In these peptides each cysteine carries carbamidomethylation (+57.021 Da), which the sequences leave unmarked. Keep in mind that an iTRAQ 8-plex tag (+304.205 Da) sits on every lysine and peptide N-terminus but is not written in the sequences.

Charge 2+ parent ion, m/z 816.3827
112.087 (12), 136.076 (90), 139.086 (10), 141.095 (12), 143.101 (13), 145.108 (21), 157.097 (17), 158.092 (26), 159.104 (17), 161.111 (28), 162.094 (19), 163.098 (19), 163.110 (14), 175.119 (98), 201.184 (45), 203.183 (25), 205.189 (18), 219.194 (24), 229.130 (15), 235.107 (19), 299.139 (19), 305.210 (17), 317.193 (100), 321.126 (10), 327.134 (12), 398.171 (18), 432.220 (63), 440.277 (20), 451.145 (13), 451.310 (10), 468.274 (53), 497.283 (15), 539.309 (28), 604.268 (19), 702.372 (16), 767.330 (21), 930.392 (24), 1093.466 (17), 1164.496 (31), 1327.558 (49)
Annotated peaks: y_3 at 317.193; y_1 at 175.119; imm Y at 136.076; y_4 at 432.220; b_1 at 468.274; y_10 at 1164.496; b_2 at 539.309; y_1-NH3 at 158.092; y_8 at 930.392; y_7 at 767.330; a_1 at 440.277; y_6 at 604.268; internal AY at 235.107; internal YY-CO at 299.139; internal AYY at 398.171; tag ion at 305.210; y_9 at 1093.466; b_3 at 702.372; y_2-NH3 at 229.130; internal YGDD at 451.145; internal YY at 327.134; imm R-NH3 at 112.087
Possible peptides: {"YAYYYGDDAAR": "high, 99%"}
Formula: C68[13C]7H102N17[15N]O23; Calculated mass: 1630.7570 Da; Error: -3.8 ppm; Share of listed intensity explained: 67%; Bond coverage: 8 of 10; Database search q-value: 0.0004

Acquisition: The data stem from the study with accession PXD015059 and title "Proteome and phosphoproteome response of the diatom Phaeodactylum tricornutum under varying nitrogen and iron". The sample was prepared from Phaeodactylum tricornutum. Sample details: material: cells. The peptides come from proteins digested with trypsin. Acquisition instrument: LTQ Orbitrap Velos.